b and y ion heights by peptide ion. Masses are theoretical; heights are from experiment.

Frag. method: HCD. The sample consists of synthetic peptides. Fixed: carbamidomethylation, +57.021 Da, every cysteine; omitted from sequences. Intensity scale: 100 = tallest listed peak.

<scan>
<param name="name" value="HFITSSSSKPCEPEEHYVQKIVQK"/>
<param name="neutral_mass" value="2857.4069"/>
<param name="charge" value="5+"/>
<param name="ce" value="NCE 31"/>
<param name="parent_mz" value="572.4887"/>
<peak_mz>147.113 244.166 275.171 285.135 374.240 398.219 487.324 499.266 499.940 503.308 571.838 586.298 615.419 616.790 618.609 628.649 636.359 672.963 673.330 681.311 700.880 729.369 743.477 749.407 758.379 760.362 787.390 821.072 842.546 893.943 942.470 1005.609</peak_mz>
<abundance>54.7 9.6 32.1 100.0 35.4 92.8 22.9 36.2 39.7 15.9 24.0 35.2 9.9 14.6 13.7 50.1 16.4 8.6 21.3 30.7 9.9 54.8 11.0 78.2 56.0 8.5 34.7 14.7 18.2 8.6 85.4 9.9</abundance>
<ann>"y1" "y4^2+" "y2" "b2" "y3" "b3" "y4" "b4" "y12^3+" "y8^2+" "y9^2+" "b5" "y5" "b11^2+" "b16^3+" "y15^3+" "y10^2+" "b17^3+" "b6" "b12^2+" "y11^2+" "y18^3+" "y6" "y12^2+" "y19^3+" "b7" "y20^3+" "y21^3+" "y7" "y14^2+" "y15^2+" "y8"</ann>
</scan>

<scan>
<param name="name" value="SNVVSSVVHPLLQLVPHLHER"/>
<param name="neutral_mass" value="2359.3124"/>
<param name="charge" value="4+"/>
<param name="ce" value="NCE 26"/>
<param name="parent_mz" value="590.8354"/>
<peak_mz>175.119 202.082 301.151 394.712 400.219 441.220 530.307 554.305 563.330 596.353 625.363 654.374 687.397 691.363 720.420 726.428 788.416 794.957 844.491 887.485 894.026 937.542 981.058</peak_mz>
<abundance>3.5 85.8 39.4 38.8 5.5 2.5 9.4 2.2 3.5 6.5 18.8 100.0 89.7 2.4 28.4 33.8 50.8 27.4 6.5 3.2 2.4 6.1 12.0</abundance>
<ann>"y1" "b2" "b3" "y6^2+" "b4" "y3" "y13^3+" "y4" "y14^3+" "y15^3+" "y16^3+" "y17^3+" "y18^3+" "y5" "y19^3+" "y12^2+" "y6" "y13^2+" "y14^2+" "y7" "y15^2+" "y16^2+" "y17^2+"</ann>
</scan>

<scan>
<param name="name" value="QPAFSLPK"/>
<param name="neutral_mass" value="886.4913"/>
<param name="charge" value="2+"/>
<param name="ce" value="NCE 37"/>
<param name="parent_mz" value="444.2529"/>
<peak_mz>147.113 226.119 244.166 297.156 357.250 380.224 444.224 444.282 591.350 662.387 759.440</peak_mz>
<abundance>34.4 16.2 100.0 3.6 9.6 23.0 3.2 10.1 25.4 31.4 5.0</abundance>
<ann>"y1" "b2" "y2" "b3" "y3" "y7^2+" "b4" "y4" "y5" "y6" "y7"</ann>
</scan>

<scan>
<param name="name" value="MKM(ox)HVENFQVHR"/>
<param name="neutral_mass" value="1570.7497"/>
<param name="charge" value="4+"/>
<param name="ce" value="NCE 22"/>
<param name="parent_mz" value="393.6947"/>
<peak_mz>156.593 175.119 206.127 260.143 270.156 272.622 312.178 322.156 343.514 343.690 345.158 386.678 389.200 400.712 411.246 420.867 438.212 443.699 465.233 480.910 514.767 517.233 539.305 544.237 581.263 583.297 630.797 643.305 656.814 686.373 800.416 886.391</peak_mz>
<abundance>9.4 29.0 9.3 2.8 1.9 13.4 81.3 13.1 11.2 11.0 2.9 6.3 39.2 18.4 98.2 1.9 44.2 50.5 30.6 100.0 19.3 51.4 22.8 15.3 28.0 6.2 3.5 2.2 2.3 7.0 4.3 3.4</abundance>
<ann>"y2^2+" "y1" "y3^2+" "b2" "y4^2+" "b4^2+" "y2" "b5^2+" "y8^3+" "y5^2+" "b8^3+" "b6^2+" "y9^3+" "y6^2+" "y3" "b10^3+" "y10^3+" "b7^2+" "y7^2+" "y11^3+" "y8^2+" "b8^2+" "y4" "b4" "b9^2+" "y9^2+" "b10^2+" "b5" "y10^2+" "y5" "y6" "b7"</ann>
</scan>

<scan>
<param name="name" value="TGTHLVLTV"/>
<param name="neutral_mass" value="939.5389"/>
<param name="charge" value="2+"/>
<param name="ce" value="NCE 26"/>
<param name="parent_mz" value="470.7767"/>
<peak_mz>110.071 118.086 159.076 219.134 332.218 397.183 510.267 609.336 722.420 782.477 823.467</peak_mz>
<abundance>5.0 100.0 10.7 77.4 6.5 17.5 27.2 86.6 87.3 9.4 68.7</abundance>
<ann>"imm(H)" "y1" "b2" "y2" "y3" "b4" "b5" "b6" "b7" "y7" "b8"</ann>
</scan>

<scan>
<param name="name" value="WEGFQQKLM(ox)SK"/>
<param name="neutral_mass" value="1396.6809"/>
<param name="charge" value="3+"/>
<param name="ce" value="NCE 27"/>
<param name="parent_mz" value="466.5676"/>
<peak_mz>147.113 234.145 316.129 381.180 439.742 494.264 513.276 520.219 541.787 606.308 622.359 750.418 878.476</peak_mz>
<abundance>12.9 9.3 12.6 11.1 7.6 19.1 10.9 2.8 100.0 98.0 14.9 10.3 4.3</abundance>
<ann>"y1" "y2" "b2" "y3" "y7^2+" "y4" "y8^2+" "b4" "y9^2+" "y10^2+" "y5" "y6" "y7"</ann>
</scan>

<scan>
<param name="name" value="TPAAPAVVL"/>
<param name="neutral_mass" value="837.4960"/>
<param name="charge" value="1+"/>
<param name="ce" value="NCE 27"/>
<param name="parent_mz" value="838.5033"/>
<peak_mz>270.145 341.182 498.329 509.272 608.340</peak_mz>
<abundance>13.7 38.1 100.0 25.8 53.9</abundance>
<ann>"b3" "b4" "y5" "b6" "b7"</ann>
</scan>